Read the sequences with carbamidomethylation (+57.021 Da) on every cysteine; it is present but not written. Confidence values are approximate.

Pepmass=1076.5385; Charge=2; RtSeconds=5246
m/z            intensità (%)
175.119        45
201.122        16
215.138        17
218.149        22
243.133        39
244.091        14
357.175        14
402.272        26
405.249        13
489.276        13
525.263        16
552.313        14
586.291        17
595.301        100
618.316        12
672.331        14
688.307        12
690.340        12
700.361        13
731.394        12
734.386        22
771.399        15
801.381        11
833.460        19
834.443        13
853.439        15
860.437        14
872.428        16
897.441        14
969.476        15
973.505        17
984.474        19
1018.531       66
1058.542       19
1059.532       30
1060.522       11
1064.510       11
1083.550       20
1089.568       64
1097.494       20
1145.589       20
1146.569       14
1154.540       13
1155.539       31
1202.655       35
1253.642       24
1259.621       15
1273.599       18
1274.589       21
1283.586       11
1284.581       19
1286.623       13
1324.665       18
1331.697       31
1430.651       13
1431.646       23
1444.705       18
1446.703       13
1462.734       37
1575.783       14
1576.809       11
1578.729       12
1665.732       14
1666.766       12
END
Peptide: FSVDQLMELAGQSCAIAIAK (prob. 0.90)
Calculated monoisotopic mass: 2151.0704 Da | Mass error: -3.7 ppm | Matched intensity: 28% | Bond coverage: 8 of 19 | Measured neutral mass: 2151.062 Da
Peak identities: [(218.149, "y2"), (402.272, "y4"), (833.460, "y8"), (1018.531, "y10"), (1089.568, "y11"), (1202.655, "y12"), (1331.697, "y13"), (1462.734, "y14"), (690.340, "b6"), (201.122, "y2-NH3"), (1444.705, "y14-H2O"), (672.331, "b6-H2O"), (357.175, "internal DQL")]

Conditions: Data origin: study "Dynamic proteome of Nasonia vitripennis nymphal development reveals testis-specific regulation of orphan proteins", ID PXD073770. The biological material was derived from Nasonia vitripennis. Cleavage enzyme: trypsin. Tandem mass spectra were obtained on Q Exactive HF.